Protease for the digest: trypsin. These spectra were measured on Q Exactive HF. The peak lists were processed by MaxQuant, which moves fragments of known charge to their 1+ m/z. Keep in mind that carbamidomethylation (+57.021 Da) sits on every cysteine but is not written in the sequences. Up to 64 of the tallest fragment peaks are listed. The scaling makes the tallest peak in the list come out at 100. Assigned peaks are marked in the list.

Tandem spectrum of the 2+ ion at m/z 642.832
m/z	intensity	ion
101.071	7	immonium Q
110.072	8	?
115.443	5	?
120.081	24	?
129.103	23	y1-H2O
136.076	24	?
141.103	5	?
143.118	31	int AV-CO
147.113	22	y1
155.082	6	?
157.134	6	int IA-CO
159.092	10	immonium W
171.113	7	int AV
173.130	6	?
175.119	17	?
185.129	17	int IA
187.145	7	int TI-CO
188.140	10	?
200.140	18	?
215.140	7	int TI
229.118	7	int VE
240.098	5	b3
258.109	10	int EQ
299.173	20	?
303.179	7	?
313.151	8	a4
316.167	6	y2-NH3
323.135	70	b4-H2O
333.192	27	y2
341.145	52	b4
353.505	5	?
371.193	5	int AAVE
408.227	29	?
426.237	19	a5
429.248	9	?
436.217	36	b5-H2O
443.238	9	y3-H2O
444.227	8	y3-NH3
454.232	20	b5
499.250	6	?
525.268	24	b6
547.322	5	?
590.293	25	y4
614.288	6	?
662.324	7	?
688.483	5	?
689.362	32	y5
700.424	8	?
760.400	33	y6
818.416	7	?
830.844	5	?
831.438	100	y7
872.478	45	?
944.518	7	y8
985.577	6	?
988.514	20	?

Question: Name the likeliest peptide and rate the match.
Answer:
1) [Gln->pyro-Glu]-QGATIAAVEQWK | 99%

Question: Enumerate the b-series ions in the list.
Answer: b3, b4, b5 and b6.